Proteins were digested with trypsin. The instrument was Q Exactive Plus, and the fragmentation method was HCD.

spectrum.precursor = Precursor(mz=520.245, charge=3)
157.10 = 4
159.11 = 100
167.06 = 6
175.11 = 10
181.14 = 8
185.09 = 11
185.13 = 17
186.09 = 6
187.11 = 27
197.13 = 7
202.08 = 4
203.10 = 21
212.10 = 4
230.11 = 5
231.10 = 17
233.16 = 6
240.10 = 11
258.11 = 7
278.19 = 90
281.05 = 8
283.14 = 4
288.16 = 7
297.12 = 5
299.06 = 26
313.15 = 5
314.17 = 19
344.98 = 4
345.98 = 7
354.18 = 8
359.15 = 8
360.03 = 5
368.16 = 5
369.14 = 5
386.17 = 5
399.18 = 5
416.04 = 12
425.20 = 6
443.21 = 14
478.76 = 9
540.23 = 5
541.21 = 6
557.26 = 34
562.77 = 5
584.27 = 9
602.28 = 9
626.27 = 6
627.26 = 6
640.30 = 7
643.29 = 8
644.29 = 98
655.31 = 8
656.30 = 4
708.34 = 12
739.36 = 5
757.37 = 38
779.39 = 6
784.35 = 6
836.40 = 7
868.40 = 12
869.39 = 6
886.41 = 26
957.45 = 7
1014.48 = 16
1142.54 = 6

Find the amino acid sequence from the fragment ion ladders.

The precursor at m/z 520.245 with charge 3+ has a neutral mass of 1557.713 Da.

Reading from the C-terminal end, the y series starts at water plus a proton (19.018):
y1 185.13: +166.11 = R(+10.01)
y2 314.17: +129.04 = E
y3 443.21: +129.04 = E
y4 557.26: +114.05 = N
y5 644.29: +87.03 = S
y6 757.37: +113.08 = L/I
y7 886.41: +129.04 = E
y8 957.45: +71.04 = A
y9 1014.48: +57.03 = G
y10 1142.54: +128.06 = Q
The last y ion falls 416.18 short of MH+, which corresponds to a gap that this step does not resolve

Starting from a proton (1.007), the b series reads from the N-terminus:
b2 187.11: +186.10 = a gap that may be S + V (this step gives no order)
b3 288.16: +101.05 = T
b ion 602.28: +314.12 = a gap that may be Q + W (this step gives no order)

The complement of y 1142.54 lies 129.03 from b 288.16: E

Combined: (186.10 Da)TEQGAELSNEER[Label:13C(6)15N(4)]. These steps give only the mass of each gap. Each L may be isoleucine.

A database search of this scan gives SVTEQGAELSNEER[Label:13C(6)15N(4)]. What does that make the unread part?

SV weighs 186.100, for the gap of 186.10.
The whole peptide comes to 1557.715 Da, against 1557.713 measured.

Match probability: 99%
Annotated peaks:
m/z 185.13: y1
m/z 314.17: y2
m/z 443.21: y3
m/z 557.26: y4
m/z 644.29: y5
m/z 757.37: y6
m/z 886.41: y7
m/z 957.45: y8
m/z 1014.48: y9
m/z 1142.54: y10
m/z 187.11: b2
m/z 288.16: b3
m/z 602.28: b6
m/z 425.20: y3-H2O
m/z 540.23: y4-NH3
m/z 626.27: y5-H2O
m/z 627.26: y5-NH3
m/z 739.36: y6-H2O
m/z 868.40: y7-H2O
m/z 869.39: y7-NH3
m/z 562.77: y10-H2O++
m/z 399.18: b4-H2O
m/z 584.27: b6-H2O
m/z 655.31: b7-H2O
m/z 656.30: b7-NH3
m/z 784.35: b8-H2O
m/z 159.11: a2
m/z 186.09: internal QG
m/z 202.08: internal SN
m/z 203.10: internal TE-CO
m/z 230.11: internal EQ-CO
m/z 231.10: internal TE
m/z 240.10: internal EQ-H2O
m/z 258.11: internal EQ
m/z 359.15: internal TEQ
m/z 386.17: internal EQGA